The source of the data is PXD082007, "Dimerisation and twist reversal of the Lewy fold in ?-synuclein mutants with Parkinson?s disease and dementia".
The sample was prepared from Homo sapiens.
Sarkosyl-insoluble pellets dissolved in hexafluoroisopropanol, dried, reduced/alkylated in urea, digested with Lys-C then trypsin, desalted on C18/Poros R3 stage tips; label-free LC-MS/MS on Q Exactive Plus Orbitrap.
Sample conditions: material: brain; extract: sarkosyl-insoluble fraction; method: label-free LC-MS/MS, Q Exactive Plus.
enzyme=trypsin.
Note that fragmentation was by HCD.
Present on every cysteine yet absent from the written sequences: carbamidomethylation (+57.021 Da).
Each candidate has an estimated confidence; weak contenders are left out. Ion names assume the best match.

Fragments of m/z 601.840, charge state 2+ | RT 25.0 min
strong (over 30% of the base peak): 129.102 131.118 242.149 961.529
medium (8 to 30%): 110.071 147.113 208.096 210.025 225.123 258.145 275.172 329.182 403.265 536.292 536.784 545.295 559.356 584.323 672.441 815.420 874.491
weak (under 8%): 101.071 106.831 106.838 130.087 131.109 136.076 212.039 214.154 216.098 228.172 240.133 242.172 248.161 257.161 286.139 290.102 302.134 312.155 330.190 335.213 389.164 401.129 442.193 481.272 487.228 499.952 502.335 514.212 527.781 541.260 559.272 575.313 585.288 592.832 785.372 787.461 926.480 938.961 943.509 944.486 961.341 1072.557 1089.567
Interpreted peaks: y9+ = 961.529; b2+ = 242.149; y1-H2O+ = 129.102; b2-NH3+ = 225.123; y10-H2O++ = 536.292; y3+ = 403.265; y5+ = 559.356; y6+ = 672.441; y10-NH3++ = 536.784; y8+ = 874.491; y1+ = 147.113; y10++ = 545.295; y2-NH3+ = 258.145; y2+ = 275.172; b3+ = 329.182; y9-H2O+ = 943.509; y7+ = 787.461; y10-NH3+ = 1072.557; y1-NH3+ = 130.087; prec-H2O++ = 592.832; y2-H2O+ = 257.161; int. QS = 216.098; a2+ = 214.154; y9++ = 481.272; b3-NH3+ = 312.155; int. DLG = 286.139; immonium Q = 101.071; b5-NH3+ = 514.212; int. VK = 228.172; y4+ = 502.335
Suggested sequence: LQSSDLGVKQK
Match confidence: secure, 99%
Lower-ranked matches: none in contention
Mods: none
Monoisotopic mass: 1201.6667 Da
Explained intensity: 67%
Backbone bonds with an ion: 10 of 10
Protein: Protein RUFY3 (RUFY3, Q7L099)
Residues: 412-422
Precursor neutral mass: 1201.665 Da
Stretches of unproven order: none